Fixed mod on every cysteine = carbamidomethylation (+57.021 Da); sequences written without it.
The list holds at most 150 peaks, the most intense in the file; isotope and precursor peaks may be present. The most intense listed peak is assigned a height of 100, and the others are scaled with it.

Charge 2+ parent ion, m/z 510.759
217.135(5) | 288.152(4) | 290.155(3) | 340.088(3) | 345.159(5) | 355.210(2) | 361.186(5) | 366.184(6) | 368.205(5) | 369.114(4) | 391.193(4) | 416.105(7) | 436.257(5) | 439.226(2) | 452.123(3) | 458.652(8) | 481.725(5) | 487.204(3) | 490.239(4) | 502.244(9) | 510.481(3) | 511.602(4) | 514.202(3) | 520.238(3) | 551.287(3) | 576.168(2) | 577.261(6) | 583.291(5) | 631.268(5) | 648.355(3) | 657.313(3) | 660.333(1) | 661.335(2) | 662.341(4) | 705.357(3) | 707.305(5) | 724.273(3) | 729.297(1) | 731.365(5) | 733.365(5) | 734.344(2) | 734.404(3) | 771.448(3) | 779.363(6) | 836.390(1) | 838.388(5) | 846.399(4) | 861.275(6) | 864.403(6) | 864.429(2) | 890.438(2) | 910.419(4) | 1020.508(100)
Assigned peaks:
361.186: y3 +ADR
733.365: y6 +PFQ
864.403: y7 +M
288.152: b2 +RM
660.333: b5 +PFQ
731.365: b6 +A
366.184: b6++
846.399: b7 +D
502.244: parent-NH3++
1020.508: parent
Best candidate: RMPFQADR (prob. 98%)
PTMs: none
Theoretical neutral mass: 1019.4971 Da
Explained intensity: 48%
Bond coverage: 5 of 7
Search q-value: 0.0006
From protein: Acetyl-CoA hydrolase/transferase family protein (BruAb1_1062, Q57D74)
Position in protein: 85-92
Precursor neutral mass: 1019.503 Da
Order not shown by the fragments: P3-Q5

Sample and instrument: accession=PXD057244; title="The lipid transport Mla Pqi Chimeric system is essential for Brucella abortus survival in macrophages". The sample under study is from Brucella abortus. The sample: material: cell lysate; extract: Strep-tag affinity pull-down of MpcA (MagStrep XT beads). Proteins were cut into peptides with trypsin. Instrument for these spectra: timsTOF Pro.